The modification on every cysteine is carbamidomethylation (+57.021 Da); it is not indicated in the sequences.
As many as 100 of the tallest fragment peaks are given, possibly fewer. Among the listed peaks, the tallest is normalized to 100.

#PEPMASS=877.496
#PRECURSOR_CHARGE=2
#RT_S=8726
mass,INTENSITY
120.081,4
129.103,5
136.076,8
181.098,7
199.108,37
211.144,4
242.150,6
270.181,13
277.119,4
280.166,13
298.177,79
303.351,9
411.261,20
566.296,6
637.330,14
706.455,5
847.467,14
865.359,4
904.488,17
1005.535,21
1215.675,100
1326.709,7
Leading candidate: [Acetyl]-VGVLQPLTGPIASFGQK (85%)
Modifications: acetylation on the N-terminus
Formula: C81H132N20O23
Protein match: High affinity branched-chain amino acid ABC transporter, periplasmic amino acid-binding protein (NAMH_0078, B9L7B1)
Neutral mass: 1752.977 Da
Peak assignments: y12 (1215.675); b3 (298.177); b2 (199.108); y10 (1005.535); b4 (411.261); y9 (904.488); y8 (847.467); y6 (637.330); a3 (270.181); b3-H2O (280.166); y13-NH3 (1326.709); b2-H2O (181.098); y5 (566.296); int(LQ) (242.150); y1-H2O (129.103); immonium F (120.081); int(PL) (211.144)

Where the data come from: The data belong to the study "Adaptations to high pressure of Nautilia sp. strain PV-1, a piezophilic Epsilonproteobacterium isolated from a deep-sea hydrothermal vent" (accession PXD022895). This one is from Nautilia sp. PV-1. Sample details: strain: PV-1; material: cells; genome: NZ_CP026530. Protease used: trypsin. Instrument of acquisition: Q Exactive HF.